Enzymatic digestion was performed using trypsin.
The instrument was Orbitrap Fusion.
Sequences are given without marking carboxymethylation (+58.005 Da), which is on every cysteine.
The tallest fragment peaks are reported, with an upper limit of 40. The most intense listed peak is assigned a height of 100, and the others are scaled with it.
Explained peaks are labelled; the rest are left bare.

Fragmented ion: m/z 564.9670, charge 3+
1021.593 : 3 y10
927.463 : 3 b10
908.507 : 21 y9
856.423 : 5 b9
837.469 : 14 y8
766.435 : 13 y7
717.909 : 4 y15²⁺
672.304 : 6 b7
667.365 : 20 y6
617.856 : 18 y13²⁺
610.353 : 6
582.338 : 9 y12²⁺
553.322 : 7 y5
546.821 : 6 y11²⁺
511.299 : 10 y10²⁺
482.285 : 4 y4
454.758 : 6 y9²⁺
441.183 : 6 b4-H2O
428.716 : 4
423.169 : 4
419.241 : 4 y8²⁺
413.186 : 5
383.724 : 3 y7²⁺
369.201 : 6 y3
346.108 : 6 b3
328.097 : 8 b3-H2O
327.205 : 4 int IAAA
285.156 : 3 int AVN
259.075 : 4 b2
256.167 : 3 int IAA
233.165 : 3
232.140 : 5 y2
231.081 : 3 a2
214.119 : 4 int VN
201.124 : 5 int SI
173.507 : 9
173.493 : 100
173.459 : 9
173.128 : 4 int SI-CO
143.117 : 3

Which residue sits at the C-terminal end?
It is arginine (R).

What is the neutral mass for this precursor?
Take the m/z, subtract 1.00728, multiply what remains by 3, and you get 1691.879 Da.

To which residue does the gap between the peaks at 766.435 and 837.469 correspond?
A gap of 71.034 fits alanine (A), residue mass 71.037.

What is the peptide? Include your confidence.
CPSIAAAIAAVNALHGR
Reliability: very high